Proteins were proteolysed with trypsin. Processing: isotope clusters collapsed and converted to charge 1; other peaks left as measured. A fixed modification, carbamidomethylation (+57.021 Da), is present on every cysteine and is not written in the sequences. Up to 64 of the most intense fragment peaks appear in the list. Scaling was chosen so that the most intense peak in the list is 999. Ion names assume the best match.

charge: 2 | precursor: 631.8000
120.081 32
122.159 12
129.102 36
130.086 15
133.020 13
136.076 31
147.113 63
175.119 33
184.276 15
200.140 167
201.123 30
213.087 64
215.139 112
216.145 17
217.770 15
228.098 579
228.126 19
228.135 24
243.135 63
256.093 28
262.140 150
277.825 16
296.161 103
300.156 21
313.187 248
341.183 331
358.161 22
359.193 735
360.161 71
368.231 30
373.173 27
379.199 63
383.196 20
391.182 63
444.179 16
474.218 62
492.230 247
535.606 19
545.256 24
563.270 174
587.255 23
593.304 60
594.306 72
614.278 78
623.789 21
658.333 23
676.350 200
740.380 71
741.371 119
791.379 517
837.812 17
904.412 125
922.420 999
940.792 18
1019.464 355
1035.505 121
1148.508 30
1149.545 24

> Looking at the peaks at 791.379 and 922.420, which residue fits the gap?
Gap: 131.041 | Match: methionine (M) | Residue mass: 131.040

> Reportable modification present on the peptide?
Reportable modification: yes; acetylation on the N-terminus.

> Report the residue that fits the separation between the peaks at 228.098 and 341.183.
Between the peaks lies a gap of 113.085, matching leucine or isoleucine (L/I), for which the residue mass is 113.084.

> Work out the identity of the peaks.
y1 147.113 | y2 262.140 | y3 391.182 | y4 492.230 | y5 563.270 | y6 676.350 | y7 791.379 | y8 922.420 | y9 1035.505 | y10 1149.545 | b2 228.098 | b3 341.183 | b5 587.255 | y1-18 129.102 | y1-17 130.086 | y3-18 373.173 | y4-18 474.218 | y5-18 545.256 | y6-18 658.333 | y8-18 904.412 | a3 313.187 | internal-NI-28 200.140 | internal-NI 228.135 | internal-DLA 300.156 | internal-IMD 360.161

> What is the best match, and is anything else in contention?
{"[+42.0106]-ANIMDLATEDK": "99%"}

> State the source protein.
Uncharacterized protein LOC113496986 isoform X1 (LOC113496986, A0A7E5VV43, Trichoplusia ni), residues 2 to 12.